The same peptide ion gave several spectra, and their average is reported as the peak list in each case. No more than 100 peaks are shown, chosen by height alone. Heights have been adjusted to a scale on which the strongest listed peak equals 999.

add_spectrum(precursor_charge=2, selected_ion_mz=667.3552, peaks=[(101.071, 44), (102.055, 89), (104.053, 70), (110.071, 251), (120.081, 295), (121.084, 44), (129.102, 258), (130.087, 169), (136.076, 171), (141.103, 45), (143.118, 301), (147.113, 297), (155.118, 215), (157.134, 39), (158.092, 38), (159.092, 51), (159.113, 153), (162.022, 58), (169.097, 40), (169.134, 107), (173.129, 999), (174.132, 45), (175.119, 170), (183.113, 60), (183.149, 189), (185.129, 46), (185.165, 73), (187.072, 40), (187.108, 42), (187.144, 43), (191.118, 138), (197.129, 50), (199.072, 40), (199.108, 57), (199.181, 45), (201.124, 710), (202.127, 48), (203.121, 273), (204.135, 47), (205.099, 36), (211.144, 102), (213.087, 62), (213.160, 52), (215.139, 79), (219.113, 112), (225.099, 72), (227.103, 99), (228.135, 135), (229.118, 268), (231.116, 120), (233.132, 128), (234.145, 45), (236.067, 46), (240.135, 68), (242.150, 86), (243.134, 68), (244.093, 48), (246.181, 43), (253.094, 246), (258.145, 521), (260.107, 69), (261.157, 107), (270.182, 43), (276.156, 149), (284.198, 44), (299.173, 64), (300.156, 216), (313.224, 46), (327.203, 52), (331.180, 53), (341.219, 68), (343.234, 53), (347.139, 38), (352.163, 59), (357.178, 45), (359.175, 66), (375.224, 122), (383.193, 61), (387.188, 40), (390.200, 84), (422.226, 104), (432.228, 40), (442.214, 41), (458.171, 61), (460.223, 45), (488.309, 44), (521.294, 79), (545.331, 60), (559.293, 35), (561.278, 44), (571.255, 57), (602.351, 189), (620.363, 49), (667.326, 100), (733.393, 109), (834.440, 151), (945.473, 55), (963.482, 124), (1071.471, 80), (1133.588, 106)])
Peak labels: y1 +K (147.113), y2 +E (276.156), y3 +V (375.224), y4 +L (488.309), y5 +G (545.331), y6 +G (602.351), y7 +M (733.393), y8 +T (834.440), y9 +E (963.482), y11 +GL (1133.588), b2 +SL (201.124), b3 +G (258.145), y1-H2O (129.102), y1-NH3 (130.087), y9-H2O (945.473), b2-H2O (183.113), b3-H2O (240.135), a2 (173.129), int GGL (228.135), int GLV (270.182), int LGL (284.198), int GLE (300.156), int GGLV (327.203), int TMGG (347.139), int MGGL (359.175), imm E (102.055), imm M (104.053), a2 isotope (174.132), b2 isotope (202.127)
Peptide matches:
- SLGLETMGGLVEK, probability 99%
Modifications: none
Molecular formula: C57H100N14O20S
Calculated monoisotopic mass: 1332.6959 Da
Share of listed intensity explained: 44%
Cleavages seen: 11 of 12
Protein match: Chaperone protein HscA (hscA, P0A6Z1)

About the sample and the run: The material is from Escherichia coli. The fragments were produced by HCD.